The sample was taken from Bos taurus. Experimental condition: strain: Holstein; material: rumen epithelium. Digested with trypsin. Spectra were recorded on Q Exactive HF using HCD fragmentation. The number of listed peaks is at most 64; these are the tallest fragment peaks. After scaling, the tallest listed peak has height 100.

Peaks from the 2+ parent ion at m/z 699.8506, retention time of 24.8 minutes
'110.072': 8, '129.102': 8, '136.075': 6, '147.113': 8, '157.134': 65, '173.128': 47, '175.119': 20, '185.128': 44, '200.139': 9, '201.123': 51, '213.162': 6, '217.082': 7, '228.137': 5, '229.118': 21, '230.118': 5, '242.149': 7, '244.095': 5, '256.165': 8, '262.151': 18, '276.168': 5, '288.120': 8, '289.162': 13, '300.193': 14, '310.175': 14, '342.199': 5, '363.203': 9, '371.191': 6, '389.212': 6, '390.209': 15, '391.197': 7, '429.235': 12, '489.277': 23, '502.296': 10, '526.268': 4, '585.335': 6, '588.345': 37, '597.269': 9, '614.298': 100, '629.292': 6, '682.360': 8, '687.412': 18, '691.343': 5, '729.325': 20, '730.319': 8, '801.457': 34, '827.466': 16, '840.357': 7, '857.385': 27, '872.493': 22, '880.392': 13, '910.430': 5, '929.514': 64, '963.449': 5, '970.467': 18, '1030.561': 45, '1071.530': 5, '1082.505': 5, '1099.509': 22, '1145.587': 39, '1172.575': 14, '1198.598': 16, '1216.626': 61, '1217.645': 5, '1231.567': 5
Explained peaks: y5 614.298; b2 201.123; a2 173.128; y7 857.385; y9 1099.509; y6 729.325; y1 175.119; y8 970.467; b3 300.193; y2 289.162; b4 429.235; y5-NH3 597.269; y7-NH3 840.357; internal-ELQ 371.191; p-NH3++ 691.343; internal-IVE 342.199
Possible identities:
  SIVELQDPNNNR [0.99]
Modifications: none; Elemental formula: C57H95N19O22; Cleavages seen: 8 of 11; Protein match: Alpha-2-macroglobulin like 1 (A2ML1, F1MB32); Protein positions: 158-169; Species: Bos taurus; Cleavage: one end was not made by the enzyme